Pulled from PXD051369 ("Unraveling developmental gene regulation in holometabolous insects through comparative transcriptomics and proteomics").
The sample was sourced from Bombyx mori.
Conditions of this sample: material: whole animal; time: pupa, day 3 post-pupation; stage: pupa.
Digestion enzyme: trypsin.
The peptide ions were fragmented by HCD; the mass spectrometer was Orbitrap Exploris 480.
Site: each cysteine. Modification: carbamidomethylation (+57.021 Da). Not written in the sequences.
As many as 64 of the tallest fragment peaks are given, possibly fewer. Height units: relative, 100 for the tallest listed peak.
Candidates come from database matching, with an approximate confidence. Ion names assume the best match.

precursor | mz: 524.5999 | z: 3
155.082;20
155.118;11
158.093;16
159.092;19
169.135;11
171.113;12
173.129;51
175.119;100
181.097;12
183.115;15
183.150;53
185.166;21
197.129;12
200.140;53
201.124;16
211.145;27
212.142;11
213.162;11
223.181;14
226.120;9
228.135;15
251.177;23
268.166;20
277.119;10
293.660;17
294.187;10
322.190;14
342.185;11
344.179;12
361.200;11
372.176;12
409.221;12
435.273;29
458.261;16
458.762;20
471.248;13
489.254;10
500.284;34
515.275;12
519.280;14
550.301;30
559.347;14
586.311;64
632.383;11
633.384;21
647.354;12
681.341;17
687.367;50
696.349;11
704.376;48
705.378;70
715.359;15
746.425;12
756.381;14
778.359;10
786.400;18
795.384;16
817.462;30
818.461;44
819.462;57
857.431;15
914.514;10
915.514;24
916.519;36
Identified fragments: 175.119 y1 +R, 361.200 y2 +W, 489.254 y3 +Q, 586.311 y4 +P, 293.660 y4^2, 213.162 b2 +VI, 471.248 b4 +EE, 715.359 b6 +LM, 786.400 b7 +A, 857.431 b8 +A, 158.093 y1-17, 185.166 a2, 372.176 int. IEE, 159.092 imm(W)
Proposed sequence: VIEELMAAEPQWR
Estimated confidence: confident, 99%
PTMs: none; Calculated monoisotopic mass: 1570.7814 Da; Precursor error: -2.2 ppm; Matched intensity: 23%; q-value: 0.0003; Observed mass: 1570.778 Da
Probable second peptide in the scan: MPLGFPLDR/2 at m/z 523.28, with 342.185 b3, 500.284 y4, 647.354 y5, 704.376 y6, 817.462 y7, 914.514 y8